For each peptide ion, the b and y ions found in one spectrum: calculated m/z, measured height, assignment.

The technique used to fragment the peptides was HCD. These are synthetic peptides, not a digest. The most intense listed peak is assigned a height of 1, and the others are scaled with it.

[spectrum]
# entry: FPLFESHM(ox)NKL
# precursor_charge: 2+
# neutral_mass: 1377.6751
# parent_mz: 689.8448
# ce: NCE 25
# mz,relative abundance,assignment
245.128,0.27,b2
358.213,0.24,b3
521.275,0.28,y4
567.784,0.22,y9 2+
616.311,1.00,y10 2+
624.298,1.00,b10 2+
658.334,0.77,y5
745.366,0.35,y6
874.409,0.45,y7
1021.477,0.32,y8
1134.561,0.30,y9

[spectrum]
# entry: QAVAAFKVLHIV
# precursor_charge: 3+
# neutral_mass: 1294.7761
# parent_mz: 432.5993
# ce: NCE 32
# mz,relative abundance,assignment
118.086,0.18,y1
200.103,0.22,b2
231.170,1.00,y2
299.171,0.16,b3
354.742,0.22,y6 2+
368.229,1.00,y3
428.276,0.42,y7 2+
463.795,0.34,y8 2+
481.313,0.50,y4
499.313,0.71,y9 2+
548.847,0.05,y10 2+
580.382,0.59,y5
708.477,0.63,y6
855.545,0.25,y7
926.582,0.17,y8
997.619,0.12,y9

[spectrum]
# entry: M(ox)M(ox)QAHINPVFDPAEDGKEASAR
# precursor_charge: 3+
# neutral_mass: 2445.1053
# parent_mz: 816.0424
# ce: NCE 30
# mz,relative abundance,assignment
175.119,0.03,y1
295.078,0.04,b2
333.188,0.02,y3
359.696,0.04,y7 2+
404.225,0.06,y4
417.209,0.05,y8 2+
423.137,0.03,b3
429.683,0.29,b7 2+
478.210,0.25,b8 2+
481.731,0.07,y9 2+
494.174,0.03,b4
517.249,0.06,y10 2+
527.744,0.10,b9 2+
533.268,0.09,y5
565.775,1.00,y11 2+
601.278,0.02,b10 2+
623.289,0.11,y12 2+
631.233,0.08,b5
658.792,0.06,b11 2+
661.363,0.02,y6
696.823,0.07,y13 2+
718.384,0.16,y7
744.317,0.08,b6
794.884,0.12,y15 2+
807.358,0.04,b14 2+
833.411,0.14,y8
851.905,0.07,y16 2+
858.360,0.24,b7
908.447,0.03,y17 2+
962.454,0.13,y9
976.977,0.06,y18 2+
1012.495,0.04,y19 2+
1033.491,0.08,y10
1054.481,0.08,b9
1076.525,0.02,y20 2+
1130.544,0.35,y11
1201.549,0.02,b10
1245.571,0.12,y12
1316.576,0.11,b11
1392.639,0.18,y13

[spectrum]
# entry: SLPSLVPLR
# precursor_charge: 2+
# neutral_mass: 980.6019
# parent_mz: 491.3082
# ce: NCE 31
# mz,relative abundance,assignment
175.119,0.05,y1
201.123,0.09,b2
288.203,0.01,y2
298.176,0.14,b3
385.256,0.33,y3
391.250,1.00,y7 2+
484.324,0.23,y4
597.408,0.35,y5
684.440,0.63,y6
781.493,0.58,y7

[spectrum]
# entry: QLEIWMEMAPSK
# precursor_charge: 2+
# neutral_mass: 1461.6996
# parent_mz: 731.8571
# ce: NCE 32
# mz,relative abundance,assignment
147.113,0.13,y1
234.145,0.14,y2
242.150,0.24,b2
331.198,1.00,y3
371.193,0.34,b3
402.235,0.36,y4
484.277,0.04,b4
533.275,0.19,y5
662.318,0.24,y6
793.358,0.48,y7
979.438,0.76,y8
1092.522,0.24,y9
1221.564,0.30,y10
1334.648,0.04,y11